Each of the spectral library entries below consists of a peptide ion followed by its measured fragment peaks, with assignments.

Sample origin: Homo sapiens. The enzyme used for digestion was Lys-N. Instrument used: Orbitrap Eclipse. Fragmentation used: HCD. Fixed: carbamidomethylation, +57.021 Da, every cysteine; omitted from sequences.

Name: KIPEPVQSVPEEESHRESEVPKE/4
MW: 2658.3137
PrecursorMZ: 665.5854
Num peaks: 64
129.102 596
132.970 27
169.134 42
197.164 45
198.088 41
199.107 60 internal-PE-CO
226.154 287 internal-PK
227.101 143 internal-PE
229.009 28
229.035 72
242.186 57 b2
276.155 68 y2
283.169 42 b5(2+)
325.186 70 internal-PVQ
332.701 29 b6(2+)
373.207 405 y3
394.206 35
396.737 45 b7(2+)
423.222 69 internal-PEPV
431.244 173 b8-H2O(2+)
440.250 83 b8(2+)
468.280 125 b4
469.276 28
480.779 28 b9-H2O(2+)
551.287 50
561.259 295 y14(3+)
564.275 28
565.337 69 b5
596.743 29
605.752 154
620.305 73
633.815 30
636.422 27
638.310 57 internal-PEPVQS
641.284 34
655.285 173
660.303 38
671.591 32
703.818 60
728.341 42 y12(2+)
731.352 77 y19(3+)
767.864 84
777.370 44
792.459 54 b7
792.857 71 y13(2+)
793.345 34
806.723 52 y21(3+)
823.377 35
832.884 47
841.178 55
841.385 999 y14(2+)
861.481 159 b8-H2O
879.491 162 b8
934.436 90 y16(2+)
978.551 69 b9
979.569 42
989.951 38 y17-NH3(2+)
998.455 60 y17(2+)
1083.482 30
1096.525 44 y19(2+)
1197.592 35 y10
1210.491 144
1281.568 79
1309.563 432
Certainty: confident